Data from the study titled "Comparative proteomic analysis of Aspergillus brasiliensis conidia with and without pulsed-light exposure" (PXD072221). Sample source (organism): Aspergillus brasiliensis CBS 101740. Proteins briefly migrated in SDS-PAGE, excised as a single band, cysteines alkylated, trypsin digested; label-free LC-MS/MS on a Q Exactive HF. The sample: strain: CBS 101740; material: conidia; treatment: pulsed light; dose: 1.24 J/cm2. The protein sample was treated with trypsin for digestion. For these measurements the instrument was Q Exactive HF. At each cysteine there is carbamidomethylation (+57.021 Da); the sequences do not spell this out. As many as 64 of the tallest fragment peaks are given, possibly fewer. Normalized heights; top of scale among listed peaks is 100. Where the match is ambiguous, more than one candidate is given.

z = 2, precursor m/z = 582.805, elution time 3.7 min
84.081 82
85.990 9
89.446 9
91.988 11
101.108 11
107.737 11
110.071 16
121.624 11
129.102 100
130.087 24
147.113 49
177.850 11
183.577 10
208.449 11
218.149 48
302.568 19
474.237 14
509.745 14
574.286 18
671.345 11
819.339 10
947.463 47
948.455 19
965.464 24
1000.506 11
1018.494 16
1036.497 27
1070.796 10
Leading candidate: KAAERDFEAK - 0.99
Modified residues: none
Chemical formula: C50H81N15O17
Monoisotopic mass: 1163.5935 Da
Explained intensity: 77%
Protein: Eukaryotic translation initiation factor 3 subunit A (TIF32, A0A1L9UTE8)
Organism: Aspergillus brasiliensis
Neutral mass: 1163.595 Da
Order taken from the database: A3-D6, F7-E8
Labelled peaks:
  147.113 y1
  218.149 y2
  965.464 y8
  1036.497 y9
  671.345 b6
  947.463 b8
  474.237 b8(2+)
  1018.494 b9
  509.745 b9(2+)
  129.102 y1-H2O
  130.087 y1-NH3
  948.455 y8-NH3
  101.108 a1
  574.286 precursor-NH3(2+)
  84.081 imm K-NH3